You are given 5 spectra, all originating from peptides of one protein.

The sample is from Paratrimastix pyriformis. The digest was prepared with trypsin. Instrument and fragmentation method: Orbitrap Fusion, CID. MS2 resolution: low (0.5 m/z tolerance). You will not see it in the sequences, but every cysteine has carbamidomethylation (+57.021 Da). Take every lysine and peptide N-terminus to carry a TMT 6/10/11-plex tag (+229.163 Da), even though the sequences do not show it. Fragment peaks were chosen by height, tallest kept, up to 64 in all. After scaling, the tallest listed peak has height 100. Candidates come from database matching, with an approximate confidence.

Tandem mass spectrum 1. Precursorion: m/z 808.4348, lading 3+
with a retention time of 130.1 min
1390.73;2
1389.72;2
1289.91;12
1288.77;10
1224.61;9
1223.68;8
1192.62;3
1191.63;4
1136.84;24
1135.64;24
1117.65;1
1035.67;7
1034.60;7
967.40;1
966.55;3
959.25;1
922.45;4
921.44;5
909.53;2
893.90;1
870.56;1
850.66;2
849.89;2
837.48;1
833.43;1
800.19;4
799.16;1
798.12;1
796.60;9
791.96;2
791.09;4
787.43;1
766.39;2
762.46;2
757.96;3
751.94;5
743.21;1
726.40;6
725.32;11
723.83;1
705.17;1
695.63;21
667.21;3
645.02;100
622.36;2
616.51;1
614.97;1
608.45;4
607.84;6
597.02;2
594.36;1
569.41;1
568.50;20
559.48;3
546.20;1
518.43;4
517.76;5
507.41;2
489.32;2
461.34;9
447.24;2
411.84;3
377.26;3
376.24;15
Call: YFGQPVLTPPQGLECMK
Conf.: confident
Matched peaks:
1390.73;2 = ?
1389.72;2 = ?
1289.91;12 = ?
1288.77;10 = y9
1224.61;9 = ?
1223.68;8 = ?
1192.62;3 = y8 isotope
1191.63;4 = y8
1136.84;24 = ?
1135.64;24 = b8
1117.65;1 = ?
1035.67;7 = ?
1034.60;7 = b7
967.40;1 = y6 isotope
966.55;3 = y6
959.25;1 = ?
922.45;4 = b6 isotope
921.44;5 = b6
909.53;2 = ?
893.90;1 = ?
870.56;1 = ?
850.66;2 = ?
849.89;2 = ?
837.48;1 = ?
833.43;1 = ?
800.19;4 = ?
799.16;1 = ?
798.12;1 = ?
796.60;9 = y4
791.96;2 = ?
791.09;4 = ?
787.43;1 = ?
766.39;2 = ?
762.46;2 = ?
757.96;3 = b12^2+
751.94;5 = y11^2+
743.21;1 = ?
726.40;6 = b4 isotope
725.32;11 = b4
723.83;1 = ?
705.17;1 = ?
695.63;21 = y10^2+
667.21;3 = y3
645.02;100 = y9^2+
622.36;2 = ?
616.51;1 = ?
614.97;1 = ?
608.45;4 = ?
607.84;6 = b9-18^2+
597.02;2 = ?
594.36;1 = ?
569.41;1 = ?
568.50;20 = b8^2+
559.48;3 = b8-18^2+
546.20;1 = ?
518.43;4 = ?
517.76;5 = ?
507.41;2 = ?
489.32;2 = ?
461.34;9 = b6^2+
447.24;2 = ?
411.84;3 = ?
377.26;3 = y1 isotope
376.24;15 = y1

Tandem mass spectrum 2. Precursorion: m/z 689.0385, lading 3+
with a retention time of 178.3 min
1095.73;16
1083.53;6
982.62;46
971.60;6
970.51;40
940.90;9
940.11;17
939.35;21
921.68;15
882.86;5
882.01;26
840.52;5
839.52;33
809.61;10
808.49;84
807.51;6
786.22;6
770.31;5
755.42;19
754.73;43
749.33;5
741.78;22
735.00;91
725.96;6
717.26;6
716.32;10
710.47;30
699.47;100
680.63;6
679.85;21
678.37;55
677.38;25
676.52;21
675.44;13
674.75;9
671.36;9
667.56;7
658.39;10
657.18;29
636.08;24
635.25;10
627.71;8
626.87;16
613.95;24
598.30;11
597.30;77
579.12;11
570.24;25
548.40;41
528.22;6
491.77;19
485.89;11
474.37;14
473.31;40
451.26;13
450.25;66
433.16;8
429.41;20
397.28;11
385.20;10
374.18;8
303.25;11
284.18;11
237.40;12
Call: GALVEPGEIMELFFQR
Conf.: confident
Matched peaks:
1095.73;16 = b9
1083.53;6 = y8
982.62;46 = b8
971.60;6 = y7 isotope
970.51;40 = y7
940.90;9 = ?
940.11;17 = ?
939.35;21 = ?
921.68;15 = ?
882.86;5 = ?
882.01;26 = b14^2+
840.52;5 = y6 isotope
839.52;33 = y6
809.61;10 = ?
808.49;84 = b13^2+
807.51;6 = ?
786.22;6 = ?
770.31;5 = ?
755.42;19 = ?
754.73;43 = ?
749.33;5 = ?
741.78;22 = ?
735.00;91 = b12^2+
725.96;6 = b12-18^2+
717.26;6 = ?
716.32;10 = ?
710.47;30 = y5
699.47;100 = b5
680.63;6 = ?
679.85;21 = ?
678.37;55 = b11^2+
677.38;25 = ?
676.52;21 = ?
675.44;13 = ?
674.75;9 = ?
671.36;9 = ?
667.56;7 = ?
658.39;10 = ?
657.18;29 = ?
636.08;24 = ?
635.25;10 = y10^2+
627.71;8 = ?
626.87;16 = ?
613.95;24 = b10^2+
598.30;11 = y4 isotope
597.30;77 = y4
579.12;11 = ?
570.24;25 = ?
548.40;41 = b9^2+
528.22;6 = ?
491.77;19 = b8^2+
485.89;11 = y7^2+
474.37;14 = ?
473.31;40 = ?
451.26;13 = y3 isotope
450.25;66 = y3
433.16;8 = y3-17
429.41;20 = ?
397.28;11 = ?
385.20;10 = ?
374.18;8 = ?
303.25;11 = y2
284.18;11 = ?
237.40;12 = ?

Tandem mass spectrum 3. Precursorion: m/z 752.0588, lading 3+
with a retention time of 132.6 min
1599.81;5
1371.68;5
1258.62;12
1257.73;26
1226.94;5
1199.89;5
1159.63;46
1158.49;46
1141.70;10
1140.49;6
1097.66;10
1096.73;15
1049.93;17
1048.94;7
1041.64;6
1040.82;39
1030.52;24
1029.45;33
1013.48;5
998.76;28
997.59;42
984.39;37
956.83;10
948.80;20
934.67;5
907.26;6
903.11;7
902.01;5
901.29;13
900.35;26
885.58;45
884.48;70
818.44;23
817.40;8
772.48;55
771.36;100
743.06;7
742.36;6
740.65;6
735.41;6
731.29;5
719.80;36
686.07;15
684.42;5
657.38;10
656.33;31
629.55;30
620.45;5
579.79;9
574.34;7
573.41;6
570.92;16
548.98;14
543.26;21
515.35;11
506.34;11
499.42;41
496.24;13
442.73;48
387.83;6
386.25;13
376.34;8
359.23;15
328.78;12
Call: EALIDILVEEEDCHALR
Conf.: confident
Matched peaks:
1599.81;5 = ?
1371.68;5 = ?
1258.62;12 = ?
1257.73;26 = ?
1226.94;5 = ?
1199.89;5 = ?
1159.63;46 = ?
1158.49;46 = y9
1141.70;10 = ?
1140.49;6 = y9-18
1097.66;10 = b8 isotope
1096.73;15 = b8
1049.93;17 = ?
1048.94;7 = ?
1041.64;6 = ?
1040.82;39 = b16^2+
1030.52;24 = y8 isotope
1029.45;33 = y8
1013.48;5 = ?
998.76;28 = b7 isotope
997.59;42 = b7
984.39;37 = b15^2+
956.83;10 = ?
948.80;20 = y16^2+ or b14^2+
934.67;5 = ?
907.26;6 = ?
903.11;7 = ?
902.01;5 = ?
901.29;13 = y7 isotope
900.35;26 = y7
885.58;45 = b6 isotope
884.48;70 = b6
818.44;23 = ?
817.40;8 = ?
772.48;55 = y6 isotope
771.36;100 = y6
743.06;7 = ?
742.36;6 = ?
740.65;6 = ?
735.41;6 = ?
731.29;5 = ?
719.80;36 = ?
686.07;15 = y11^2+
684.42;5 = ?
657.38;10 = y5 isotope
656.33;31 = y5
629.55;30 = y10^2+
620.45;5 = y10-18^2+
579.79;9 = y9^2+
574.34;7 = ?
573.41;6 = ?
570.92;16 = y9-18^2+
548.98;14 = b8^2+
543.26;21 = b3
515.35;11 = a3 or y8^2+
506.34;11 = y8-18^2+
499.42;41 = b7^2+
496.24;13 = y4
442.73;48 = b6^2+
387.83;6 = ?
386.25;13 = y6^2+ or b5^2+
376.34;8 = ?
359.23;15 = y3 or b1
328.78;12 = y5^2+ or b4^2+

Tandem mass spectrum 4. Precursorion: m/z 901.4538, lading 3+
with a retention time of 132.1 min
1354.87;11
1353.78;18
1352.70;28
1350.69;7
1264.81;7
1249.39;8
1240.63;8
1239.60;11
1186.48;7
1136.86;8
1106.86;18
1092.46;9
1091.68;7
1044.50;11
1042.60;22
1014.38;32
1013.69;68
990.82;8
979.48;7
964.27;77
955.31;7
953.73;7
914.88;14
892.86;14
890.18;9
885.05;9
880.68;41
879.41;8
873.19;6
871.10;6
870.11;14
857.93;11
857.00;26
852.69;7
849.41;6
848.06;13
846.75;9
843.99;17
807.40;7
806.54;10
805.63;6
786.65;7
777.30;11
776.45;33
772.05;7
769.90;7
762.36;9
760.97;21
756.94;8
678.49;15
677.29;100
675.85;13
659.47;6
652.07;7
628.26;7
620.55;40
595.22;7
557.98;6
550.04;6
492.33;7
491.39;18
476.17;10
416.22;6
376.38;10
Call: SVTMNSENFICVTDVVGEDK
Conf.: confident
Matched peaks:
1354.87;11 = ?
1353.78;18 = b10 isotope
1352.70;28 = b10
1350.69;7 = y10
1264.81;7 = ?
1249.39;8 = ?
1240.63;8 = b9 isotope
1239.60;11 = b9
1186.48;7 = ?
1136.86;8 = ?
1106.86;18 = b18^2+
1092.46;9 = b8
1091.68;7 = y8
1044.50;11 = ?
1042.60;22 = ?
1014.38;32 = ?
1013.69;68 = b16^2+
990.82;8 = ?
979.48;7 = ?
964.27;77 = b15^2+
955.31;7 = ?
953.73;7 = ?
914.88;14 = b14^2+
892.86;14 = ?
890.18;9 = ?
885.05;9 = ?
880.68;41 = ?
879.41;8 = ?
873.19;6 = ?
871.10;6 = ?
870.11;14 = ?
857.93;11 = ?
857.00;26 = b13^2+
852.69;7 = ?
849.41;6 = b6
848.06;13 = b13-18^2+
846.75;9 = ?
843.99;17 = ?
807.40;7 = ?
806.54;10 = b12^2+
805.63;6 = ?
786.65;7 = ?
777.30;11 = y5 isotope
776.45;33 = y5
772.05;7 = ?
769.90;7 = ?
762.36;9 = b5
760.97;21 = ?
756.94;8 = b11^2+
678.49;15 = y4 isotope
677.29;100 = y4
675.85;13 = y10^2+
659.47;6 = ?
652.07;7 = ?
628.26;7 = ?
620.55;40 = y3 or b9^2+
595.22;7 = ?
557.98;6 = ?
550.04;6 = ?
492.33;7 = y2 isotope
491.39;18 = y2
476.17;10 = ?
416.22;6 = b2
376.38;10 = y1

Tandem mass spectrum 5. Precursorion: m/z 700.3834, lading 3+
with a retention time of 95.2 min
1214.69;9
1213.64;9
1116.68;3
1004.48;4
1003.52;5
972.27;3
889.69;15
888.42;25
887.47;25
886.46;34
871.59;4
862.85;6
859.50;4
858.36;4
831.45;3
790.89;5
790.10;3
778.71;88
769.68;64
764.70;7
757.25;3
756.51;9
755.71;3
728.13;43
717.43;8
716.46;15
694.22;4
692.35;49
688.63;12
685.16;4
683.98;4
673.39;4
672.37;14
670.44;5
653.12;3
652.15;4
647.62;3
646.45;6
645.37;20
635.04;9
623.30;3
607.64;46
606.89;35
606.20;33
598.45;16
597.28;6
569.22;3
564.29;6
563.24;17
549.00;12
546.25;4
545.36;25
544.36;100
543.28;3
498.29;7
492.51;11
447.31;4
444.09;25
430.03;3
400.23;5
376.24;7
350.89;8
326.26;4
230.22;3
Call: AVYHWPLDGDATPAK
Conf.: confident
Matched peaks:
1214.69;9 = ?
1213.64;9 = y10
1116.68;3 = y9
1004.48;4 = y8 isotope
1003.52;5 = y8
972.27;3 = ?
889.69;15 = ?
888.42;25 = ?
887.47;25 = ?
886.46;34 = b5
871.59;4 = ?
862.85;6 = ?
859.50;4 = ?
858.36;4 = ?
831.45;3 = y6
790.89;5 = ?
790.10;3 = ?
778.71;88 = b12^2+
769.68;64 = ?
764.70;7 = ?
757.25;3 = ?
756.51;9 = ?
755.71;3 = ?
728.13;43 = b11^2+
717.43;8 = y5 isotope
716.46;15 = y5
694.22;4 = ?
692.35;49 = b10^2+
688.63;12 = ?
685.16;4 = ?
683.98;4 = ?
673.39;4 = ?
672.37;14 = a4
670.44;5 = ?
653.12;3 = ?
652.15;4 = ?
647.62;3 = ?
646.45;6 = y4 isotope
645.37;20 = y4
635.04;9 = b9^2+
623.30;3 = ?
607.64;46 = y10^2+
606.89;35 = ?
606.20;33 = b8^2+
598.45;16 = y10-18^2+
597.28;6 = b8-18^2+
569.22;3 = ?
564.29;6 = b3 isotope
563.24;17 = b3
549.00;12 = b7^2+
546.25;4 = ?
545.36;25 = y3 isotope
544.36;100 = y3
543.28;3 = ?
498.29;7 = ?
492.51;11 = b6^2+
447.31;4 = y2
444.09;25 = ?
430.03;3 = ?
400.23;5 = b2
376.24;7 = y1
350.89;8 = ?
326.26;4 = ?
230.22;3 = ?

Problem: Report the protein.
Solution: Clathrin heavy chain (PAPYR_10260, A0ABQ8U846).